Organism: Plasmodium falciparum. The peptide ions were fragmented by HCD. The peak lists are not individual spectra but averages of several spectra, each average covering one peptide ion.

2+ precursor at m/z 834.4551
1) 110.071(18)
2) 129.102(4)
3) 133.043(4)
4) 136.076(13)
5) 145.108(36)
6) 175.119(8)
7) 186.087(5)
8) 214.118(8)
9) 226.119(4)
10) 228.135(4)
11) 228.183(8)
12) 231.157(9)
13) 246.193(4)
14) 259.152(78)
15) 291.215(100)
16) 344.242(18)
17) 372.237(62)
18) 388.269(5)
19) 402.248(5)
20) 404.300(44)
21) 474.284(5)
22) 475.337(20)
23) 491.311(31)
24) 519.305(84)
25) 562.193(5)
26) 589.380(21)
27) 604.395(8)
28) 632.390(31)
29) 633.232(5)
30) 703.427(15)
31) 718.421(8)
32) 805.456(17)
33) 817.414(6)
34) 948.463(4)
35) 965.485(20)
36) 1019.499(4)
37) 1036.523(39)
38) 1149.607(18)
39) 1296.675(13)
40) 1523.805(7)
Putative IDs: {"(+144.10)-NIFIAC(+57.02)SENALK(+144.10)": "almost certain, 99%"}
PTMs: an iTRAQ 4-plex tag on the N-terminus, carbamidomethylation on C6 and an iTRAQ 4-plex tag on K12
Molecular formula: C68[13C]6H122N18[15N]2O21S
Theoretical neutral mass: 1666.8956 Da
Bonds covered: 11 of 11
Peak annotations:
291.215	y1
404.300	y2
475.337	y3
589.380	y4
718.421	y5
805.456	y6
965.485	y7
1036.523	y8
1149.607	y9
1296.675	y10
259.152	b1
372.237	b2
519.305	b3
632.390	b4
703.427	b5
948.463	y7-NH3
1019.499	y8-NH3
231.157	a1
344.242	a2
491.311	a3
604.395	a4
186.087	internal NA
133.043	C(cam) immonium
145.108	cleaved tag